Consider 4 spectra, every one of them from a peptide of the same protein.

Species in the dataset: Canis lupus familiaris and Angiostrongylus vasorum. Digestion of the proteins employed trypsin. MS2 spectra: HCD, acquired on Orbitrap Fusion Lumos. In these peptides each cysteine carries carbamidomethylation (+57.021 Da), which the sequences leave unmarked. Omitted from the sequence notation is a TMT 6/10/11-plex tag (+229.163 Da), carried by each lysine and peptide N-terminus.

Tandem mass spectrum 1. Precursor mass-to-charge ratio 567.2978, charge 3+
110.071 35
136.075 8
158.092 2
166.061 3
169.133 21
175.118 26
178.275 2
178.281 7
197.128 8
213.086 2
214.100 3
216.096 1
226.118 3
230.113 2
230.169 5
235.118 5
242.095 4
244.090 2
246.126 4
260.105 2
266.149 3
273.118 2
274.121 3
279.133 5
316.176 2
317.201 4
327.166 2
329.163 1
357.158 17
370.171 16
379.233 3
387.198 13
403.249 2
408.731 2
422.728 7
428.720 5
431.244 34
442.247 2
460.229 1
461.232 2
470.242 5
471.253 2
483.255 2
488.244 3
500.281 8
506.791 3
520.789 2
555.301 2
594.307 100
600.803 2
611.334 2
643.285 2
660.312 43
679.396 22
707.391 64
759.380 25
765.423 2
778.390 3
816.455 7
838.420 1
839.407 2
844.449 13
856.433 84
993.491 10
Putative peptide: SNYIHPVCLPDR
Conf.: 0.99
Competing matches: none
Fragment ions: 594.307 b3+; 856.433 y7+; 707.391 b4+; 660.312 y5+; 110.071 imm H; 431.244 b2+; 175.118 y1+; 759.380 y6+; 679.396 a4+; 169.133 internal PV-CO; 357.158 internal PVC; 370.171 y3-NH3+; 387.198 y3+; 844.449 b5+; 993.491 y8+; 197.128 internal PV; 500.281 y4+; 136.075 imm Y; 422.728 b5++; 816.455 a5+; 428.720 y7++; 230.169 whole tag; 470.242 internal PVCL; 235.118 internal HP; 317.201 b1+; 246.126 internal CL-CO; 488.244 y8-H2O++; 274.121 internal CL; 643.285 y5-NH3+; 600.803 b8++; 213.086 internal PD; 520.789 b7++; 403.249 a2+; 839.407 y7-NH3+; 471.253 b6++; 273.118 y2-NH3+; 483.255 y4-NH3+; 260.105 internal VC; 158.092 y1-NH3+; 838.420 y7-H2O+

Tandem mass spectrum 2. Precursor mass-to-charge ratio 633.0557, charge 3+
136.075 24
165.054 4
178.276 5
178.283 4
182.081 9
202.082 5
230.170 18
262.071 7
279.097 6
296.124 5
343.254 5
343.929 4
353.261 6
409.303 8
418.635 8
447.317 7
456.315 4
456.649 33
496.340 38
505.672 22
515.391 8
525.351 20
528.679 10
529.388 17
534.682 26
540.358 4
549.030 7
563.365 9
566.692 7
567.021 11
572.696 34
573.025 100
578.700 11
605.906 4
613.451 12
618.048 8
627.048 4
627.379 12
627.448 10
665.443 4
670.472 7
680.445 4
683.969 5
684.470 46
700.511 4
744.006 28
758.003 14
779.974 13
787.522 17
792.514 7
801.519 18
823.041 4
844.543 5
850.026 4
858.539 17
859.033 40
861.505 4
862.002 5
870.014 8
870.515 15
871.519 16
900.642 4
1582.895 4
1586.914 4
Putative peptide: LKKPVNFSNY
Conf.: 0.99
Competing matches: none
Fragment ions: 684.470 b6++; 136.075 imm Y; 230.170 whole tag; 801.519 b8++; 858.539 b9++; 529.388 b3++; 758.003 b7++; 627.379 precursor-NH3+++; 627.448 b5++; 182.081 y1+; 792.514 b8-H2O++; 279.097 y2-NH3+; 296.124 y2+; 343.254 b1+; 627.048 precursor-H2O+++; 700.511 b2+; 850.026 b9-NH3++

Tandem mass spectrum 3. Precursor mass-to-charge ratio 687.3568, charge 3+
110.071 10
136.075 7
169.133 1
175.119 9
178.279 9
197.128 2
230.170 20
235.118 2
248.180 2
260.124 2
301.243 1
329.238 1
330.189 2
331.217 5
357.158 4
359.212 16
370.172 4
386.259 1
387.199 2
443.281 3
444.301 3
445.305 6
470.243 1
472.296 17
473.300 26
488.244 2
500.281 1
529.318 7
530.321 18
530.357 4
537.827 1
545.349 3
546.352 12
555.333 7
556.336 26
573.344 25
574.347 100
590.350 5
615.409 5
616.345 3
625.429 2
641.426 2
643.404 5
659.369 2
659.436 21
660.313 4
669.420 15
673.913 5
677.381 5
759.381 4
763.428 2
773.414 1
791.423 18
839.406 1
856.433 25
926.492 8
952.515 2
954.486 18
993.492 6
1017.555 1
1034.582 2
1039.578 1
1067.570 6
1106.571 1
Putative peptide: VNFSNYIHPVCLPDR
Conf.: 0.99
Competing matches: none
Fragment ions: 856.433 y7+; 230.170 whole tag; 954.486 b6+; 791.423 b5+; 110.071 imm H; 175.119 y1+; 926.492 a6+; 136.075 imm Y; 993.492 y8+; 1067.570 b7+; 677.381 b4+; 590.350 b3+; 357.158 internal PVC; 370.172 y3-NH3+; 660.313 y5+; 759.381 y6+; 443.281 b2+; 387.199 y3+; 488.244 y8-H2O++; 659.369 b4-H2O+; 763.428 a5+; 773.414 b5-H2O+; 329.238 b1+; 500.281 y4+; 470.243 internal PVCL; 301.243 a1+; 839.406 y7-NH3+; 1039.578 a7+; 1106.571 y9+

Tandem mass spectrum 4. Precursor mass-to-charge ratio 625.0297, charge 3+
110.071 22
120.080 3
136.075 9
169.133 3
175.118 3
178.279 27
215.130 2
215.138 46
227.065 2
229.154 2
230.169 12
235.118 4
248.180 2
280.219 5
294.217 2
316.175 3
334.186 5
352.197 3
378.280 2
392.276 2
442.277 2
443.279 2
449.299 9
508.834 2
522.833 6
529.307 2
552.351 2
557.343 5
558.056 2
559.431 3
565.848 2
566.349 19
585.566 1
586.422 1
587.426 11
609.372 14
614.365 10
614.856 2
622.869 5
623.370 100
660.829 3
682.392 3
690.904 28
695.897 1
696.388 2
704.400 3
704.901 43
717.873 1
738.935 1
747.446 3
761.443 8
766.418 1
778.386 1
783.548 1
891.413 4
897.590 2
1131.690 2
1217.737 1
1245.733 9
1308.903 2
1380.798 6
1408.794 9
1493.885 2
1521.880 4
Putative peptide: KPVNFSNYIHPV
Conf.: 0.99
Competing matches: none
Fragment ions: 623.370 b7++; 215.138 y2+; 704.901 b8++; 110.071 imm H; 566.349 b6++; 230.169 whole tag; 587.426 b1+; 614.365 b7-H2O++; 1245.733 b7+; 136.075 imm Y; 449.299 b4++; 1408.794 b8+; 761.443 b9++; 1380.798 a8+; 522.833 b5++; 557.343 b6-H2O++; 334.186 y3-H2O+; 1521.880 b9+; 235.118 internal HP; 120.080 imm F; 559.431 a1+; 352.197 y3+; 897.590 b4+; 614.856 b7-NH3++; 1131.690 b6+; 392.276 b3++; 1493.885 a9+; 696.388 b8-NH3++; 294.217 b1++; 1217.737 a7+; 695.897 b8-H2O++; 783.548 b3+

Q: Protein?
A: Prothrombin (F2, A0A8C0PX10, Canis lupus).

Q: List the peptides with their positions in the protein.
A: LKKPVNFSNY (467-476), KPVNFSNYIHPV (469-480), VNFSNYIHPVCLPDR (471-485), SNYIHPVCLPDR (474-485).

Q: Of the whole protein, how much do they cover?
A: covered=19; length=621 residues; coverage=3%